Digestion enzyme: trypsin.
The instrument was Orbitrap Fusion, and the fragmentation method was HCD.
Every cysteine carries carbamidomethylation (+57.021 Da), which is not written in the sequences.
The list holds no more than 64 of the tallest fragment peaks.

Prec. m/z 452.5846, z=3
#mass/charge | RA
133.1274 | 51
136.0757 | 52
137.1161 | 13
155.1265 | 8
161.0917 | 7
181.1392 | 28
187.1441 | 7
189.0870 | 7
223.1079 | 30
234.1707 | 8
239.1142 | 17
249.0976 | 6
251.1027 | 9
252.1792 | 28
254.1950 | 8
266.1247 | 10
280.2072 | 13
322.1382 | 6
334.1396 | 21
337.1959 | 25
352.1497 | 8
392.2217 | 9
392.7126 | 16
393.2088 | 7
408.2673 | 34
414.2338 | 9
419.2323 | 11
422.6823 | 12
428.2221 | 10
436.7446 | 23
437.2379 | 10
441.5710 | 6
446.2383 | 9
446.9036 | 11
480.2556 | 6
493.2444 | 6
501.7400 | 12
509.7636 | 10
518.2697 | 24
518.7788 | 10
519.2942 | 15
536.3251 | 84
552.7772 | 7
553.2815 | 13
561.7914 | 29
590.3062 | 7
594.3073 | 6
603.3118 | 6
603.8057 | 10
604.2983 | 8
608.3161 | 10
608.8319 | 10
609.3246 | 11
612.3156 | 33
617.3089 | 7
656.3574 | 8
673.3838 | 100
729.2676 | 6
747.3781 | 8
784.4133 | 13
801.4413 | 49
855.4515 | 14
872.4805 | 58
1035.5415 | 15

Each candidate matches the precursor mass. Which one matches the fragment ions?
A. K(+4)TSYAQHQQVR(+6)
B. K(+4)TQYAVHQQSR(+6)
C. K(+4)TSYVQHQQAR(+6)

(A)
Matching the b and y ions to the spectrum gives 13 for A, 4 for B and 9 for C.

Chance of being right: 99%
What each peak is: [(136.0757, "immonium Y"), (161.0917, "int TS-CO"), (181.1392, "y1"), (189.0870, "int TS"), (223.1079, "int SY-CO"), (251.1027, "int SY"), (266.1247, "int QH"), (280.2072, "y2"), (322.1382, "int SYA"), (334.1396, "int TSY-H2O"), (337.1959, "y5++"), (352.1497, "int TSY"), (392.7126, "y6-NH3++"), (408.2673, "y3"), (436.7446, "y7++"), (509.7636, "y8-NH3++"), (518.2697, "y8++"), (519.2942, "y4-NH3"), (536.3251, "y4"), (553.2815, "y9-NH3++"), (561.7914, "y9++"), (603.3118, "y10-H2O++"), (603.8057, "y10-NH3++"), (612.3156, "y10++"), (656.3574, "y5-NH3"), (673.3838, "y5"), (784.4133, "y6-NH3"), (801.4413, "y6"), (855.4515, "y7-NH3"), (872.4805, "y7"), (1035.5415, "y8")]